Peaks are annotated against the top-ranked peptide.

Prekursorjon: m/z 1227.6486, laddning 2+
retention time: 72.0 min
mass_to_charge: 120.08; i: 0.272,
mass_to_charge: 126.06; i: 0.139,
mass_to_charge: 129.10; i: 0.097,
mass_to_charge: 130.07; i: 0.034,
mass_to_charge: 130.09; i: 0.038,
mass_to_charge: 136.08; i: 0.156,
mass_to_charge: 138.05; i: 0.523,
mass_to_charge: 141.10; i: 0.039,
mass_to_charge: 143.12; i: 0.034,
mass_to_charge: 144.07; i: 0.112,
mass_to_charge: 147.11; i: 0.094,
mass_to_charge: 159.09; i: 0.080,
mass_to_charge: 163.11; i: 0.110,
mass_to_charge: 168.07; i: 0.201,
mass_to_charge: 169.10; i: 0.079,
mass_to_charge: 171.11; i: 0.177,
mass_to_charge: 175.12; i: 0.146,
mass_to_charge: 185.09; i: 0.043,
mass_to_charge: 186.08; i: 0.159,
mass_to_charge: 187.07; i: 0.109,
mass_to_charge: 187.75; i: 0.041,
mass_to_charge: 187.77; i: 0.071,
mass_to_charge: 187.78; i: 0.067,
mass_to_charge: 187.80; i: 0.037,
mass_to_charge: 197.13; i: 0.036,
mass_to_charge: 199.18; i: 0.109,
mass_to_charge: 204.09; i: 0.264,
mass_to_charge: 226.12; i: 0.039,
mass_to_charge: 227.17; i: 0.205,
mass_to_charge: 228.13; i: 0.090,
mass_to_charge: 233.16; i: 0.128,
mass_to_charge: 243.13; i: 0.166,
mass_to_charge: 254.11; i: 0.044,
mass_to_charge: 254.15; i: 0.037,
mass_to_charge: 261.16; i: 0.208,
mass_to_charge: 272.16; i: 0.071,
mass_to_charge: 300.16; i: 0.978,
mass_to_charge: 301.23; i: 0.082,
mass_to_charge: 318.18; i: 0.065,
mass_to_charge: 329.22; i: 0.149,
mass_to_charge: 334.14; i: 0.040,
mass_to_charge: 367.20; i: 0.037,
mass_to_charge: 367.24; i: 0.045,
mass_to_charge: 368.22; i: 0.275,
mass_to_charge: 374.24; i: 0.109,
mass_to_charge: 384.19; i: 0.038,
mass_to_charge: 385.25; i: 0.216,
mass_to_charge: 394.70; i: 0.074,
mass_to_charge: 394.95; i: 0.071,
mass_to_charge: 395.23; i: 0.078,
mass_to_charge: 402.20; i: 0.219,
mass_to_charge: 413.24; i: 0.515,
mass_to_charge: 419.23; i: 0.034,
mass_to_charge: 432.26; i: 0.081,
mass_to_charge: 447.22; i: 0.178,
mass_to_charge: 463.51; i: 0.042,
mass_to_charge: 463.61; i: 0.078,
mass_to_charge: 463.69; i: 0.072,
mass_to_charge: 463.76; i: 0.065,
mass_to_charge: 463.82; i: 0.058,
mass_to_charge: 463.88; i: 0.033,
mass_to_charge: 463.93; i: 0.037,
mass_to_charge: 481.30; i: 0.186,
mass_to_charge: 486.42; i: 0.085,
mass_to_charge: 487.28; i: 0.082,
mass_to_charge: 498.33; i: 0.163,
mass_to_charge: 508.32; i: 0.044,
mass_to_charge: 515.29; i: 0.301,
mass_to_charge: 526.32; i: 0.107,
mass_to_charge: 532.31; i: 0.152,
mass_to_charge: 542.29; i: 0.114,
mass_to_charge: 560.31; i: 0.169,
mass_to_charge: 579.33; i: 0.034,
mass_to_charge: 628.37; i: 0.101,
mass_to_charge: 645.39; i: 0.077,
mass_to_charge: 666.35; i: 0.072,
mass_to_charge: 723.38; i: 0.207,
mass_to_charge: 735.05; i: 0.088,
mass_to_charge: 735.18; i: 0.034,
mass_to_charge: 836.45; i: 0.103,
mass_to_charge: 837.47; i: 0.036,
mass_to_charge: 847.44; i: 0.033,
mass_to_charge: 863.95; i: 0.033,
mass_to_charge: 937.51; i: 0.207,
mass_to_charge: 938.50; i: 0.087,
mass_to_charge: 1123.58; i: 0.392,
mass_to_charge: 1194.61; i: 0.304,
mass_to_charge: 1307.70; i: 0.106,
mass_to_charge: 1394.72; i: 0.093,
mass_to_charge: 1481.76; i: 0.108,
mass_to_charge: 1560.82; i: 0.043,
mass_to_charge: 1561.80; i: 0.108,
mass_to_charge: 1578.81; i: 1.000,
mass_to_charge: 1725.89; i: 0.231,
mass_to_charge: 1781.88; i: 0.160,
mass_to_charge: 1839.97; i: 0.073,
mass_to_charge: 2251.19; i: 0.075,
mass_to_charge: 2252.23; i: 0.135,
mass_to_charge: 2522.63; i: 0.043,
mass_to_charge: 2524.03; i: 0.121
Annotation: 120.08 imm F | 138.05 oxonium HexNAc fragment | 143.12 a2 | 144.07 oxonium HexNAc fragment | 168.07 oxonium HexNAc-2H2O | 171.11 b2 | 175.12 y1 | 185.09 internal PS | 186.08 oxonium HexNAc-H2O | 187.07 internal GE | 199.18 internal LL-CO | 204.09 oxonium HexNAc | 227.17 internal LL | 233.16 internal LF-CO | 243.13 internal EL | 261.16 internal LF | 272.16 a3 | 300.16 b3 | 374.24 internal LLF | 385.25 a4 | 395.23 b4-H2O | 413.24 b4 | 432.26 y4 | 498.33 a5 | 508.32 b5-H2O | 526.32 b5 | 579.33 y5 | 666.35 y6 | 723.38 y7 | 836.45 y8 | 937.51 y9 | 1123.58 y11 | 1194.61 y12 | 1307.70 y13 | 1394.72 y14 | 1481.76 y15 | 1560.82 y16-H2O | 1561.80 y16-NH3 | 1578.81 y16 | 1725.89 y17 | 2251.19 Y0
Putative peptide: LGELLFPSSLAGETLGSFSGLR, carrying O-linked sugar of composition HexNAc1 (+203.079 Da) at an undetermined site
Estimated confidence: very likely, 90%

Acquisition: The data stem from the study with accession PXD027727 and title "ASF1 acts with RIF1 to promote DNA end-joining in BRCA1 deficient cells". Biological source: Homo sapiens. The digesting enzyme was trypsin. Instrument and fragmentation method: Q Exactive HF, HCD.